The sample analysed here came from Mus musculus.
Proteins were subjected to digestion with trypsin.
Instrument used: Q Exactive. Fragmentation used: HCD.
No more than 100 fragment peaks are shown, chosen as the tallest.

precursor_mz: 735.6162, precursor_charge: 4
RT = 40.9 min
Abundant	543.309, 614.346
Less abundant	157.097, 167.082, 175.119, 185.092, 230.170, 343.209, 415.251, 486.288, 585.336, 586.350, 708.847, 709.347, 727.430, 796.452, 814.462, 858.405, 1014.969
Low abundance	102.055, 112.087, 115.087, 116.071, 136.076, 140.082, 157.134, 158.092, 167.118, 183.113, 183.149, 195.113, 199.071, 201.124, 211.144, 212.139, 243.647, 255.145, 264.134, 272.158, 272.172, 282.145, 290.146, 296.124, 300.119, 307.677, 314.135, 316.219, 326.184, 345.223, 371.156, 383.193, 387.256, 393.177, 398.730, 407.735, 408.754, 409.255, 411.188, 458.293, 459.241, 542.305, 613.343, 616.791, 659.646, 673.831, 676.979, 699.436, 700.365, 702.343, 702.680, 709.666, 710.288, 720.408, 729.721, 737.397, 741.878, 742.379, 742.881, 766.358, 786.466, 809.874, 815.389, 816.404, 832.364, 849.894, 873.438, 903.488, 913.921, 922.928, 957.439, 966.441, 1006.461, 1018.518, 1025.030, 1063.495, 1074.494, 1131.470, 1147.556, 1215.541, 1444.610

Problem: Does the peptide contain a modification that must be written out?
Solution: Affirmative: a TMT 6/10/11-plex tag on the N-terminus and carbamidomethylation on C18.

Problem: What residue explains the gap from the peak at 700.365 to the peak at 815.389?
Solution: The match is aspartate (D): gap 115.024, residue mass 115.027.

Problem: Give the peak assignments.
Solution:
175.119 y1
272.172 y2
343.209 y3
585.336 y5
700.365 y6
815.389 y7
616.791 y10 2+
708.847 y12 2+
766.358 y13 2+
809.874 y14 2+
858.405 y15 2+
922.928 y16 2+
966.441 y17 2+
1014.969 y18 2+
676.979 y18 3+
1063.495 y19 2+
415.251 b2
486.288 b3
543.309 b4
614.346 b5
727.430 b6
814.462 b7
158.092 y1-NH3
255.145 y2-NH3
326.184 y3-NH3
1215.541 y10-NH3
849.894 y15-NH3 2+
913.921 y16-H2O 2+
957.439 y17-H2O 2+
1006.461 y18-NH3 2+
796.452 b7-H2O
316.219 a1
387.256 a2
458.293 a3
586.350 a5
699.436 a6
786.466 a7
157.097 SP-CO internal
167.082 SP-H2O internal
167.118 PP-CO internal
183.113 IS-H2O internal
185.092 SP internal
195.113 PP internal
201.124 IS internal
264.134 SPP-H2O internal
272.158 AIS internal
282.145 SPP internal
296.124 PSE-H2O internal
300.119 PSD internal
314.135 PSE internal
371.156 PSDA internal
411.188 PPSE internal
102.055 immonium E
112.087 immonium R-NH3
230.170 tag ion
709.347 y12 2+ iso1

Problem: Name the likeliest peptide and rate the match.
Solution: (+229.16)-NAAGAISPPSEPSDAITC(+57.02)RDDLEAPR
Confidence in the match: 99%

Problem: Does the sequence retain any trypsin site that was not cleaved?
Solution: 1 found, after R19.

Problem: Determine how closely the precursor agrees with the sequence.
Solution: Against the calculated m/z of 735.6146, the error is +2.2 ppm.

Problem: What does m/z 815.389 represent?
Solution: m/z 815.389 is labelled y7, which refers to the last 7 residues (DDLEAPR), charge 1+.